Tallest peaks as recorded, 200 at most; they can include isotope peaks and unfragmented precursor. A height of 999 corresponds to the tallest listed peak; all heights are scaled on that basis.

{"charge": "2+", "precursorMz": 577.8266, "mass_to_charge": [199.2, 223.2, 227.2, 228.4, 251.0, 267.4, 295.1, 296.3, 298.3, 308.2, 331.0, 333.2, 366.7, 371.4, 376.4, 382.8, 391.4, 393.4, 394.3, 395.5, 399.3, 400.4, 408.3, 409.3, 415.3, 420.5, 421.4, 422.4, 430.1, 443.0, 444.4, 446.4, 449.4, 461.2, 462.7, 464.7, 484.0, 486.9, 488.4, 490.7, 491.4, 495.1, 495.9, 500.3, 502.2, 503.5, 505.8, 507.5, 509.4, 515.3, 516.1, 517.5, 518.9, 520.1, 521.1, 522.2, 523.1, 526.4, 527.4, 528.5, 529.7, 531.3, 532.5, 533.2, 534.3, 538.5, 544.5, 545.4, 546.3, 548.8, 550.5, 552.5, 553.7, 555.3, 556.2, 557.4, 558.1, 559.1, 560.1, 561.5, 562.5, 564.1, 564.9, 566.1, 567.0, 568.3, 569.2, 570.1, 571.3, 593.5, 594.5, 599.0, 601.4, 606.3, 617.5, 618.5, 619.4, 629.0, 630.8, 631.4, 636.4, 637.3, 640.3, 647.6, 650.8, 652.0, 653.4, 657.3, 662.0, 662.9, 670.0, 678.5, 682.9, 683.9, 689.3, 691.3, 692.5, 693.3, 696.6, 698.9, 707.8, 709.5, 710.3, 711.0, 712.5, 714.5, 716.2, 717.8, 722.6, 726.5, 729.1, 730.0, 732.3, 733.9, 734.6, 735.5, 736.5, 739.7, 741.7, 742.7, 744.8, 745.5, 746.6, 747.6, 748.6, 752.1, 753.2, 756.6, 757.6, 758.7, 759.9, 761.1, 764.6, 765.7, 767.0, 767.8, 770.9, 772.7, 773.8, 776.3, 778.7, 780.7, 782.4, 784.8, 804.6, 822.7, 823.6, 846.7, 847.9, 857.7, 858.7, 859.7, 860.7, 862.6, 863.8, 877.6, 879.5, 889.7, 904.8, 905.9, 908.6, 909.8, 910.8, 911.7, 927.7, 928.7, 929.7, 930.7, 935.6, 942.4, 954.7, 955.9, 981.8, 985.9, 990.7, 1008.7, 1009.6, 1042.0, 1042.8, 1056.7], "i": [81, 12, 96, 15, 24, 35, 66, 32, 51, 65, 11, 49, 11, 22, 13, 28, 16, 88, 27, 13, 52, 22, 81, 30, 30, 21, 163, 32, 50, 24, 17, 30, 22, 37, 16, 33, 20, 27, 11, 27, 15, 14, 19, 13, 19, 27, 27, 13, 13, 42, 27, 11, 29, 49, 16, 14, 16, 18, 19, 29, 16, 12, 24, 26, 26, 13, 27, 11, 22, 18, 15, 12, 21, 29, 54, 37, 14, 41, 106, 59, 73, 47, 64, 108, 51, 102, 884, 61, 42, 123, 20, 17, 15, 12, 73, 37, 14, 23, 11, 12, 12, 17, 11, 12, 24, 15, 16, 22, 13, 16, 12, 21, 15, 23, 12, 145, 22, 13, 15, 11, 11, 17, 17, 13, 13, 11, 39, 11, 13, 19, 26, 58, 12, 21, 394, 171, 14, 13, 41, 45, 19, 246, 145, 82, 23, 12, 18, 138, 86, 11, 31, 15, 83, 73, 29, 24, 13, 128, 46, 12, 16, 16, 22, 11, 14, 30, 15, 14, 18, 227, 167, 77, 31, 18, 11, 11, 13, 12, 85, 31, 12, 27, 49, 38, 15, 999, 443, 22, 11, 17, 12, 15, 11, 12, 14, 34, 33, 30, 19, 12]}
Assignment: LLATYFLGEK (firm, 99%)
Molecular formula: C56H87N11O15
Calculated monoisotopic mass: 1153.6383 Da
Precursor error: +0.3 ppm
Intensity explained: 35%
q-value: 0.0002
Order not shown by the fragments: G8-E9
Interpreted peaks:
y3 333.2
y4 446.4
y5 593.5
y6 756.6
y7 857.7
y8 928.7
b3 298.3
b4 399.3
b5 562.5
b7 822.7
b9 1008.7
b5-H2O 544.5
a2 199.2
a4 371.4
precursor-H2O^2+ 569.2
b5-H2O M+1 545.4
y5 M+1 594.5
y6 M+1 757.6
b7 M+1 823.6
y8 M+1 929.7

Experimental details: This sample is of Selaginella moellendorffii origin. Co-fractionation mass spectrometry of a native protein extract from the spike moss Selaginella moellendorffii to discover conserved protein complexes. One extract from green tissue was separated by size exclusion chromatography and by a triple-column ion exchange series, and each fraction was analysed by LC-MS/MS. The sample: run type: fraction series; material: green tissue; extract: native protein extract, size exclusion chromatography; fraction: SEC fraction 12. The protease used was trypsin. Spectra from Orbitrap Fusion Lumos. Expect fragment mass errors of up to 0.5 m/z.